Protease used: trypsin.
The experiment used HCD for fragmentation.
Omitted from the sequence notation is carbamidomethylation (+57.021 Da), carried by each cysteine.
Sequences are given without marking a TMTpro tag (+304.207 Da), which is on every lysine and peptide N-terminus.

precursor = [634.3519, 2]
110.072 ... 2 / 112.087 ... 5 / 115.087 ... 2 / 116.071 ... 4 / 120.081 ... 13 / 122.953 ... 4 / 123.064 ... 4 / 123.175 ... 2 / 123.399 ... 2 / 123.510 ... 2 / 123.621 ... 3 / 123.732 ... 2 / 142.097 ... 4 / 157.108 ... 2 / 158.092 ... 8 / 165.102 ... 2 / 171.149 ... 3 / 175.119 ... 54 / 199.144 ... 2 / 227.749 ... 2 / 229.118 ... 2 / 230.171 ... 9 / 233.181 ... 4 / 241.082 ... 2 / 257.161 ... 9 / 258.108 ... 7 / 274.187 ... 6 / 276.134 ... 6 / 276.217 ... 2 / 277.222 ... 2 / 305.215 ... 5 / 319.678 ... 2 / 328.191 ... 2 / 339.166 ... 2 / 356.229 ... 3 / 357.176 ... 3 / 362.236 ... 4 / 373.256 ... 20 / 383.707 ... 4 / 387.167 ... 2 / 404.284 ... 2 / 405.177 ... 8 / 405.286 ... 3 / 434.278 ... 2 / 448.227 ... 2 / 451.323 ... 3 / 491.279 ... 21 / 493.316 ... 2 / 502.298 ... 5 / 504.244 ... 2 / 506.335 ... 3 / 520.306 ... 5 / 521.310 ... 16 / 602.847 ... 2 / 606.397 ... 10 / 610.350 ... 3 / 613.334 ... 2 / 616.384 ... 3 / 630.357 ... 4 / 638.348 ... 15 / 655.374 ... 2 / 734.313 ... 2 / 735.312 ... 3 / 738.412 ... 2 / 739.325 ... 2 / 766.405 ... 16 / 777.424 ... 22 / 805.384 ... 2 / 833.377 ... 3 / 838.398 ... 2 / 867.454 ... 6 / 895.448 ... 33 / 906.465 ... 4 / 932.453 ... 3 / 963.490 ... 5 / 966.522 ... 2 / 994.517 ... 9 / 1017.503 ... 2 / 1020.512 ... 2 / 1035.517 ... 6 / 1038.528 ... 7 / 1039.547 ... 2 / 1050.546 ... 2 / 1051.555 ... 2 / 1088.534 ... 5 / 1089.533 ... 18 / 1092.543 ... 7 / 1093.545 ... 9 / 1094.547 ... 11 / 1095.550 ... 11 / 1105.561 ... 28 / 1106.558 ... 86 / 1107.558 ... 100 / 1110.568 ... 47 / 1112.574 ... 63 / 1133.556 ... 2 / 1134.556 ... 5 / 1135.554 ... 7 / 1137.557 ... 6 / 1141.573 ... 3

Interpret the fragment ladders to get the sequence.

The uncharged mass of the precursor at m/z 634.3519 (2+) is 1266.689 Da.

y ions, from the C-terminus, starting at water plus a proton (19.018):
y1 175.119: +156.101 = R
y2 274.187: +99.068 = V
y3 373.256: +99.069 = V
y4 502.298: +129.042 = E
y5 630.357: +128.059 = Q
y6 777.424: +147.067 = F
y7 906.465: +129.041 = E
Taking the last y ion from MH+ leaves 361.23 = G with the terminal +304.21

b series from the N-terminal end, starting value H+ (1.007):
b1 362.236: +361.229 = G with the terminal +304.21
b2 491.279: +129.043 = E
b3 638.348: +147.069 = F
b4 766.405: +128.057 = Q
b5 895.448: +129.043 = E
b6 994.517: +99.069 = V
Subtract the last b ion from the whole peptide (MH+, less water): 255.17 = a mass that would fit R + V

Peptide matched to the spectrum: GEFQEVVR, computed mass 1266.689 Da.

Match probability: 99%
Labelled peaks:
* 175.119 = y1
* 274.187 = y2
* 373.256 = y3
* 502.298 = y4
* 630.357 = y5
* 777.424 = y6
* 906.465 = y7
* 362.236 = b1
* 491.279 = b2
* 638.348 = b3
* 766.405 = b4
* 895.448 = b5
* 994.517 = b6
* 157.108 = y1-H2O
* 158.092 = y1-NH3
* 257.161 = y2-NH3
* 356.229 = y3-NH3
* 613.334 = y5-NH3
* 610.350 = a3
* 738.412 = a4
* 867.454 = a5
* 966.522 = a6
* 339.166 = internal QEV-H2O
* 357.176 = internal QEV
* 387.167 = internal EFQ-H2O
* 405.177 = internal EFQ
* 504.244 = internal FQEV
* 112.087 = imm(R-NH3)
* 120.081 = imm(F)
* 305.215 = tag ion